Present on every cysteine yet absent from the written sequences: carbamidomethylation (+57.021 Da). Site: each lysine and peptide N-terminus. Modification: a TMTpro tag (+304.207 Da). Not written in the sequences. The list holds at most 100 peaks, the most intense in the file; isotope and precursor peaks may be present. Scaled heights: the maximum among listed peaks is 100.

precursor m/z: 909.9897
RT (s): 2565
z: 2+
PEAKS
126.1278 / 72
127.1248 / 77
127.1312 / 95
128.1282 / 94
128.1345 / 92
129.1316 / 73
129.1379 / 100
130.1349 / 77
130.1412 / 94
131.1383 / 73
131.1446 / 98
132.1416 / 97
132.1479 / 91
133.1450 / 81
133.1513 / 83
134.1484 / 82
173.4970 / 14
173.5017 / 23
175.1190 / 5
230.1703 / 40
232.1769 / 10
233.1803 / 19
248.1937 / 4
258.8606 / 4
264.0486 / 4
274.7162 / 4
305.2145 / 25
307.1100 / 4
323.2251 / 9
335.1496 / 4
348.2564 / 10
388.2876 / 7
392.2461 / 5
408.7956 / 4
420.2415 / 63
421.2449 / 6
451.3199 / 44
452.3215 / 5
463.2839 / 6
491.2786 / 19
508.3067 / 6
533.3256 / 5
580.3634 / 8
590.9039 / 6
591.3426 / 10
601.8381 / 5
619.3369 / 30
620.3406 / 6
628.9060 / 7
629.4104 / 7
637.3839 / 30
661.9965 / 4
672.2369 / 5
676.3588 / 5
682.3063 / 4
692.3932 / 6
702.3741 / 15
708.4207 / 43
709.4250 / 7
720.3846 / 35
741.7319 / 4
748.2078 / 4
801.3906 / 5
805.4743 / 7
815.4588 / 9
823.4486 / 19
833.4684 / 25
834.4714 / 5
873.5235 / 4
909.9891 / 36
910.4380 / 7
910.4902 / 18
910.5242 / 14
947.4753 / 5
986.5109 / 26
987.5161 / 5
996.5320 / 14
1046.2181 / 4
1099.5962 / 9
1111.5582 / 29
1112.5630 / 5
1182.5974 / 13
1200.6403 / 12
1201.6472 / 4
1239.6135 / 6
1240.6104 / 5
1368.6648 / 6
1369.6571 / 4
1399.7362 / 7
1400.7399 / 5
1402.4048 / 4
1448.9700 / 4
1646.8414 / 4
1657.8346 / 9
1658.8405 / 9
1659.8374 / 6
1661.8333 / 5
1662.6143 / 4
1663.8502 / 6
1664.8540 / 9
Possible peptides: {"DAQTLYDAGEK": "99%"}
Chemical formula: C67[13C]14H129N15[15N]4O27 | Monoisotopic mass: 1817.9656 Da | Mass error: -0.4 ppm | Bonds covered: 10 of 10 | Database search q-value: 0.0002 | Source protein: Annexin A3 (Anxa3, P14669) | Protein positions: 179-189 | Organism: Rattus norvegicus
Explained peaks:
126.1278 reporter
127.1248 reporter
127.1312 reporter
128.1282 reporter
128.1345 reporter
129.1316 reporter
129.1379 reporter
130.1349 reporter
130.1412 reporter
131.1383 reporter
131.1446 reporter
132.1416 reporter
132.1479 reporter
133.1450 reporter
133.1513 reporter
134.1484 reporter
305.2145 cleaved tag
392.2461 a(1)
420.2415 b(1)
421.2449 b(1) isotope
451.3199 y(1)
452.3215 y(1) isotope
463.2839 a(2)
491.2786 b(2)
580.3634 y(2)
591.3426 a(3)
619.3369 b(3)
620.3406 b(3) isotope
637.3839 y(3)
692.3932 a(4)
702.3741 b(4)-H2O
708.4207 y(4)
709.4250 y(4) isotope
720.3846 b(4)
805.4743 a(5)
815.4588 b(5)-H2O
823.4486 y(5)
833.4684 b(5)
834.4714 b(5) isotope
909.9891 precursor++
910.4902 precursor++ isotope
986.5109 y(6)
987.5161 y(6) isotope
996.5320 b(6)
1099.5962 y(7)
1111.5582 b(7)
1112.5630 b(7) isotope
1182.5974 b(8)
1200.6403 y(8)
1201.6472 y(8) isotope
1239.6135 b(9)
1240.6104 b(9) isotope
1368.6648 b(10)
1369.6571 b(10) isotope
1399.7362 y(10)
1400.7399 y(10) isotope

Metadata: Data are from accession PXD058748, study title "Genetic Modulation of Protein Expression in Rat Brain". Source organism: Rattus norvegicus. The proteins were cleaved with trypsin. The instrument in this experiment was Orbitrap Fusion; ions were fragmented by HCD.